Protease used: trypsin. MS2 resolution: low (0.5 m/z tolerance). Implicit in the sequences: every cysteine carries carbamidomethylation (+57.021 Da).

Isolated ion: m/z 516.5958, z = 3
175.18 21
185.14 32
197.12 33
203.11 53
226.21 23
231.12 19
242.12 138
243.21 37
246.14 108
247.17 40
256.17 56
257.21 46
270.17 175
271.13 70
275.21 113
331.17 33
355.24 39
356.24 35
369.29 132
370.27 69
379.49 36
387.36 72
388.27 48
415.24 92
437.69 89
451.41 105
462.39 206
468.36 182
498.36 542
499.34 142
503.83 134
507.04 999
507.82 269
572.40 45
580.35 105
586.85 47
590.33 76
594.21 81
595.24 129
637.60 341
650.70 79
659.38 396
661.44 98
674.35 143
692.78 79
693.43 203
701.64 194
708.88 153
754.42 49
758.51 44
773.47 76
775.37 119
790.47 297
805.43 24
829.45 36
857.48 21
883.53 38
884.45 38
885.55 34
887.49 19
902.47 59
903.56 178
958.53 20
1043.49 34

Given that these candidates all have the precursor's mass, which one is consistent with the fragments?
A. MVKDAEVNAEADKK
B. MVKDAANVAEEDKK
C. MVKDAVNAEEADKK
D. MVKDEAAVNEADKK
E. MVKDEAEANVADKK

Best fit: A

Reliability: 99%
Ions assigned: 275.21 y2 | 590.33 y5 | 661.44 y6 | 775.37 y7 | 437.69 y8^2 | 595.24 y11^2 | 659.38 y12^2 | 708.88 y13^2 | 231.12 b2 | 674.35 b6 | 773.47 b7 | 387.36 b7^2 | 887.49 b8 | 958.53 b9 | 637.60 b12^2 | 701.64 b13^2 | 572.40 y5-H2O | 203.11 a2